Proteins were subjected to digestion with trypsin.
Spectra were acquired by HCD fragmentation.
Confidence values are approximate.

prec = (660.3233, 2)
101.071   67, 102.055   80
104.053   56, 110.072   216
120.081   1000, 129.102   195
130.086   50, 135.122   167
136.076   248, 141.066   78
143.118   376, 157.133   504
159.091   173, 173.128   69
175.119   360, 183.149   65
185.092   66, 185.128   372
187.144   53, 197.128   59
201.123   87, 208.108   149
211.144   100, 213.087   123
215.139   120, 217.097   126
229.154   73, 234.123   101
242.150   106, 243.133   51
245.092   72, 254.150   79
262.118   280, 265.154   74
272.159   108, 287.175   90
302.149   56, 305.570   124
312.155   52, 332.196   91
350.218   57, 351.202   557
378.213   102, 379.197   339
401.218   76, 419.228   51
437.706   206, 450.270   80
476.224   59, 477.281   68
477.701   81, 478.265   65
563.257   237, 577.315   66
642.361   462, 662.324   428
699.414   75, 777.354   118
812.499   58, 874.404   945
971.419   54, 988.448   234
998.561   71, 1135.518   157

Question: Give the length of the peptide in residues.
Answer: Residues: 11.

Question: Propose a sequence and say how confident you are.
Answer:
- ALFNPDVSWDR [very high, 99%]

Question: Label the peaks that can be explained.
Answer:
mz,ion
175.119,y1 +R
476.224,y3 +WD
563.257,y4 +S
662.324,y5 +V
777.354,y6 +D
874.404,y7 +P
437.706,y7^2
988.448,y8 +N
1135.518,y9 +F
185.128,b2 +AL
332.196,b3 +F
971.419,y8-NH3
157.133,a2
185.092,int PD-CO
213.087,int PD
234.123,int FN-CO
262.118,int FN
312.155,int PDV
120.081,imm F
159.091,imm W